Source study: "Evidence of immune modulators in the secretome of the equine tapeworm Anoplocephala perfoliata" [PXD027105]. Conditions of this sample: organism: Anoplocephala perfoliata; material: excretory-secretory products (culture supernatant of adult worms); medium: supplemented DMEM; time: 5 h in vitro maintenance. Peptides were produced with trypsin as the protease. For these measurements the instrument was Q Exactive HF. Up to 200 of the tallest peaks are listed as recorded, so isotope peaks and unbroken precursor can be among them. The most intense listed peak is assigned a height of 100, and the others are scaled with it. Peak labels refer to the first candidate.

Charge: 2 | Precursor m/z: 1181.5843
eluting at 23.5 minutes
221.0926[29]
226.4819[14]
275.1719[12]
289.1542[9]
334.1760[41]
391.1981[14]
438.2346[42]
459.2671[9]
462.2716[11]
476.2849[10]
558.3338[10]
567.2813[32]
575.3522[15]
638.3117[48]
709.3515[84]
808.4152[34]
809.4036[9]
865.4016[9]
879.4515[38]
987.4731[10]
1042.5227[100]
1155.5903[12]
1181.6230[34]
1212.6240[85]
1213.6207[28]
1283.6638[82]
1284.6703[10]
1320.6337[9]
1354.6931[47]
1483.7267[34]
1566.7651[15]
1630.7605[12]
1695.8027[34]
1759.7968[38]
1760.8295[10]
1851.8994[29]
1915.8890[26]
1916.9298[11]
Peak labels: 275.1719 = y3 +GAK | 438.2346 = y4 +Y | 567.2813 = y5 +E | 638.3117 = y6 +A | 709.3515 = y7 +A | 808.4152 = y8 +V | 879.4515 = y9 +A | 1042.5227 = y10 +Y | 1155.5903 = y11 +I | 1212.6240 = y12 +G | 1283.6638 = y13 +A | 1354.6931 = y14 +A | 1630.7605 = y16 +M[Oxidation]E | 1759.7968 = y17 +E | 1915.8890 = y19 +GV | 221.0926 = b2 +YG | 334.1760 = b3 +I | 1320.6337 = b13 | 1483.7267 = b14 +Y | 1851.8994 = y19-CH4SO | 1213.6207 = y12 13C | 1284.6703 = y13 13C
Suggested sequence: YGILGVEM[Oxidation]EAAGIYAVAAEYGAK, 0.99
Chemical formula: C107H164N24O34S; Calculated mass: 2361.1562 Da; Mass error: -0.9 ppm; Measured neutral mass: 2361.154 Da; Order not shown by the fragments: Y1-G2, G5-V6, M8-E9, G21-K23